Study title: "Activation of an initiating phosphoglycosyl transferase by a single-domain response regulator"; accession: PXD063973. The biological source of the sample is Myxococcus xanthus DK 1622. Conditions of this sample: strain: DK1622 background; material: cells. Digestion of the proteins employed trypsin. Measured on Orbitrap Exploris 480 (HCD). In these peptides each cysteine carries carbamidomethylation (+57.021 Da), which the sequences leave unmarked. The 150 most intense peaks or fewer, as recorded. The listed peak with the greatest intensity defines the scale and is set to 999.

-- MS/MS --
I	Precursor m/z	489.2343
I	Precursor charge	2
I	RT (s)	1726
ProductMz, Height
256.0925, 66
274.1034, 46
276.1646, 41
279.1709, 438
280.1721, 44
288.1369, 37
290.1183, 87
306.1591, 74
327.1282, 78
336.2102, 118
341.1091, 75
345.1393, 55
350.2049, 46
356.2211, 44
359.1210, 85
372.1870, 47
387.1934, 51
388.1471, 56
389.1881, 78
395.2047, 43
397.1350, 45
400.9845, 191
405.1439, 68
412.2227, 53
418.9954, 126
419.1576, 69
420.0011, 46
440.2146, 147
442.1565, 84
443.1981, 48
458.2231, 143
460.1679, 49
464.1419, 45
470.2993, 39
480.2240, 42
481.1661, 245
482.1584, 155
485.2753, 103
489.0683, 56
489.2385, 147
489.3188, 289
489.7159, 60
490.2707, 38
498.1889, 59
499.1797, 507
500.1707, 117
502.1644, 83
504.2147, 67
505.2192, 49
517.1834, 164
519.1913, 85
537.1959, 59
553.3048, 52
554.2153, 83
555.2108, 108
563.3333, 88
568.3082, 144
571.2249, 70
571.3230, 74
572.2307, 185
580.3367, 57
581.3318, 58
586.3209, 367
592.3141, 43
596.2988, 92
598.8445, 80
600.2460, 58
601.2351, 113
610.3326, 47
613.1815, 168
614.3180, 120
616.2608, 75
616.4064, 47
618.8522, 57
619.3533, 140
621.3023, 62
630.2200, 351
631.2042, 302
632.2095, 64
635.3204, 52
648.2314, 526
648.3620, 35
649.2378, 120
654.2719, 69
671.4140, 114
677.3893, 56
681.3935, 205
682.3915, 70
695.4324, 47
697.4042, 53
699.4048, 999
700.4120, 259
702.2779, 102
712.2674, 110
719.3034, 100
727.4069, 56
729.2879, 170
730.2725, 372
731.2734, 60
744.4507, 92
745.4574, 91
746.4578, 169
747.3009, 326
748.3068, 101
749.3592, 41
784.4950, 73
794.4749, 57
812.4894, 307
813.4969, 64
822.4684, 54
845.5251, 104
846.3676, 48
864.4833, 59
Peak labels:
648.2314	b6
499.1797	b5-H2O
730.2725	b7-NH3
630.2200	b6-H2O
747.3009	b7
631.2042	b6-NH3
729.2879	b7-H2O
489.2385	precursor++
619.3533	y6
649.2378	b6 iso1
748.3068	b7 iso1
719.3034	a7
290.1183	internal TGM
359.1210	b3
442.1565	b4-H2O
389.1881	internal TGMV
341.1091	b3-H2O
405.1439	internal DTGM
256.0925	internal DTG-H2O
632.2095	b6-NH3 iso1
731.2734	b7-NH3 iso1
388.1471	internal NDTG
460.1679	b4
846.3676	b8
274.1034	internal DTG
288.1369	internal GMV
Suggested sequence: ENDTGMVVL
Confidence: high
Modified residues: none
Elemental formula: C40H68N10O16S
Matched intensity: 30%
Bonds covered: 5 of 8
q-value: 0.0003
Protein: Small ribosomal subunit protein bS1 (rpsA, Q1D5U8)
Species: Myxococcus xanthus
Precursor neutral mass: 976.454 Da
Peptide ends: one end was not made by the enzyme
Stretches of unproven order: E1-D3, G5-M6